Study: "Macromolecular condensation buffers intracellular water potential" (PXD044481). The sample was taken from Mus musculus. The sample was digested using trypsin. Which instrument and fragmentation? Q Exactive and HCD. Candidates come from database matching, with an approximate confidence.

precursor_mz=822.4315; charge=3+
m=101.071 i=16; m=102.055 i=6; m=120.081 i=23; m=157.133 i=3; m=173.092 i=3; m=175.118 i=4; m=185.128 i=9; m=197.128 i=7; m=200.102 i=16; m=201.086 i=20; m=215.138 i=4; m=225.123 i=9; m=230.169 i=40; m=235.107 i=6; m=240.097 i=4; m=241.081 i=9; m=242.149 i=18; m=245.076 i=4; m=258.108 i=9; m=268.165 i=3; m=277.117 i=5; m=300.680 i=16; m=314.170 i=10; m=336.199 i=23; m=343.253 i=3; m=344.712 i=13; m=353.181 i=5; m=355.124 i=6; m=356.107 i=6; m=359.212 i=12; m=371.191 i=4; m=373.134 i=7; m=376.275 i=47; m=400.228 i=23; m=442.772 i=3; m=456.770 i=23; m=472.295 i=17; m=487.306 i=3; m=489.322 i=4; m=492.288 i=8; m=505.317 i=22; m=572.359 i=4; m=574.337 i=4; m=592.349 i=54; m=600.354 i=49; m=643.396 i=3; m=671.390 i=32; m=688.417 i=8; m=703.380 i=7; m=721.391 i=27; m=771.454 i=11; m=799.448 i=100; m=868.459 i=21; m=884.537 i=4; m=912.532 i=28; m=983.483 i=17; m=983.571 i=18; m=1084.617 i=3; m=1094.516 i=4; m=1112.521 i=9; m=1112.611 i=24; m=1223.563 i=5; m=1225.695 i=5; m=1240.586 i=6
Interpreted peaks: y1 (376.28), y2 (505.32), y3 (592.35), y4 (721.39), y5 (868.46), y6 (983.48), y7 (1112.52), y8 (1240.59), b1 (359.21), b2 (472.30), b3 (600.35), b4 (671.39), b5 (799.45), b6 (912.53), b7 (983.57), b8 (1112.61), b9 (1225.70), y2-H2O (487.31), y3-H2O (574.34), y4-H2O (703.38), y7-H2O (1094.52), y8-NH3 (1223.56), a3 (572.36), a4 (643.40), a5 (771.45), a6 (884.54), a8 (1084.62), int. IA-CO (157.13), int. AE-CO (173.09), int. IA (185.13), int. QA (200.10), int. AE (201.09), int. QE-H2O (240.10), int. LQ (242.15), int. ED (245.08), int. QE (258.11), int. FE (277.12), int. IAE (314.17), int. ELQ-H2O (353.18), int. QED-H2O (355.12), int. ELQ (371.19), int. QED (373.13), Imm-Q (101.07), Imm-E (102.06), Imm-F (120.08), tag ion (230.17)
ID: [TMT6plex]-ELQAQIAELQEDFESEK[TMT6plex] - confident, 99%
PTMs: a TMT 6/10/11-plex tag on the N-terminus and a TMT 6/10/11-plex tag on K17 | Elemental formula: C102[13C]8H175N23[15N]2O38 | Theoretical neutral mass: 2464.2739 Da | Precursor mass error: -0.5 ppm | Bonds covered: 16 of 16 | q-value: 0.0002 | Protein: Myosin-10 (Myh10, Q61879) | Protein positions: 1115-1131 | Residues the ladder does not order: none